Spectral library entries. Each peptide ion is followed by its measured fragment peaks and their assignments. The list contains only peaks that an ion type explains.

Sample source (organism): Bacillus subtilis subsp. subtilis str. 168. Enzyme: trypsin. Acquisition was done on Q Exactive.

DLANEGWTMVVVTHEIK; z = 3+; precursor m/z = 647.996
102.056   458 (imm E)
110.072   341 (imm H)
129.103   408 (y1-H2O)
147.113   695 (y1)
159.092   960 (imm W)
186.088   678 (internal AN)
201.124   10000 (a2)
215.139   864 (internal EI-CO)
229.118   2920 (b2)
243.136   442 (internal EI)
244.092   364 (internal NE)
300.157   235 (b3)
301.115   247 (internal NEG)
526.304   588 (y4)
627.348   550 (y5)
726.420   537 (y6)
825.483   956 (y7)
924.554   868 (y8)
1055.606   251 (y9)
1156.632   1238 (y10)
Reliability: 99%